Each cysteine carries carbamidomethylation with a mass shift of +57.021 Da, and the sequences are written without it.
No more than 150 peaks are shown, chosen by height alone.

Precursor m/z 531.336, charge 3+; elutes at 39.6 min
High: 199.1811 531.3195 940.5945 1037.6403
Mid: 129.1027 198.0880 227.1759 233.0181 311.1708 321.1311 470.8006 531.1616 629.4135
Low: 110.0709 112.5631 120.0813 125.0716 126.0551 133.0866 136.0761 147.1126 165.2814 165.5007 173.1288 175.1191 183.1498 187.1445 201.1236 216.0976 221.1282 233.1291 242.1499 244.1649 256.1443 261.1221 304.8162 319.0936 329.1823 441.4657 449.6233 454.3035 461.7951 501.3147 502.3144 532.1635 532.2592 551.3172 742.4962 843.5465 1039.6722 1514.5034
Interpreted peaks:
- y4, 501.3147
- y5 +K, 629.4135
- y6 +L, 742.4962
- y7 +T, 843.5465
- y8 +P, 940.5945
- y8(2+), 470.8006
- y9 +P, 1037.6403
- b2 +LI, 227.1759
- y8-H2O(2+), 461.7951
- a2, 199.1811
- int(SL-CO), 173.1288
- int(QS-H2O), 198.0880
- int(SL), 201.1236
- int(QS), 216.0976
- int(IQ), 242.1499
- int(IQS-H2O), 311.1708
- int(IQS), 329.1823
- y4+i, 502.3144
Shortlist: {"LIQSLPPTLKVNRL": "99%"}
Modifications: none | Elemental formula: C73H130N20O19 | Intensity explained: 64% | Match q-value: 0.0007 | Source protein: Large ribosomal subunit protein eL38 (RPL38, P49167) | Location: 65-78 | Species: Saccharomyces cerevisiae | Neutral mass: 1590.986 Da

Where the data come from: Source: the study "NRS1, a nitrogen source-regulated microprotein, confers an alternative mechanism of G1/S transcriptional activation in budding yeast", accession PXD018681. Sample source (organism): Saccharomyces cerevisiae. Recorded for this sample: strain: S288C (BY4741); material: cells; extract: anti-MYC immunoprecipitate. The proteins had been digested by trypsin. Instrument used: Q Exactive HF.